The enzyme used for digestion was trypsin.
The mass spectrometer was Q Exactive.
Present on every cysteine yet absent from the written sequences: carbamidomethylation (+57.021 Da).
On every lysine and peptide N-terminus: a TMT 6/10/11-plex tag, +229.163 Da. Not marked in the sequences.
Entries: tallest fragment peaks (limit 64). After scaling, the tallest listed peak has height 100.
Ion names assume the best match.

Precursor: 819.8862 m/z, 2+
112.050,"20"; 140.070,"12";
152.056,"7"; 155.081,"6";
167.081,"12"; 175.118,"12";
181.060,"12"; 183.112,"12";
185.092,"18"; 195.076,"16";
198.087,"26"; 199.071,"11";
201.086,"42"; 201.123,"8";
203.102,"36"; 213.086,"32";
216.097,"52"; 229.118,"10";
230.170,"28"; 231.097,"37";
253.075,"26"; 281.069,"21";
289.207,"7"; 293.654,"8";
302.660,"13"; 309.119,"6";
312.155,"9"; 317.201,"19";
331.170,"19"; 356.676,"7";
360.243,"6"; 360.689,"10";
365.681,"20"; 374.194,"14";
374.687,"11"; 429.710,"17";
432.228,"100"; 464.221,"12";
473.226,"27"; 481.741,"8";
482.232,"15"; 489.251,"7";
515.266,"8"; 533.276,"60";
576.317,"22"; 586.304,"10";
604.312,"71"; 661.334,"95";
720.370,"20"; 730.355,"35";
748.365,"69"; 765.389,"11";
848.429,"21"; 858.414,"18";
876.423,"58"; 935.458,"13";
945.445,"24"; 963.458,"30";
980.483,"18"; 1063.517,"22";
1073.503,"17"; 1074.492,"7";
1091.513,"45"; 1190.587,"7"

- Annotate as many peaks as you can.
  198.087: int(SQ-H2O), 201.086: y2-H2O, 201.123: int(VE-CO), 203.102: int(ET-CO), 213.086: int(ET-H2O), 216.097: int(SQ), 229.118: int(VE), 230.170: tag ion, 231.097: int(ET), 289.207: a1, 317.201: b1, 432.228: b2, 515.266: b3-H2O, 533.276: b3, 576.317: a4, 586.304: b4-H2O, 604.312: b4, 661.334: b5, 720.370: a6, 730.355: b6-H2O, 748.365: b6, 848.429: a7, 858.414: b7-H2O, 876.423: b7, 935.458: a8, 945.445: b8-H2O, 963.458: b8, 1063.517: a9, 1073.503: b9-H2O, 1074.492: b9-NH3, 1091.513: b9, 1190.587: b10

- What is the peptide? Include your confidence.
  SN(deam)TAGSQSQVETEA (0.99)

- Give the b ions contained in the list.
  b1, b2, b3, b4, b5, b6, b7, b8, b9 and b10.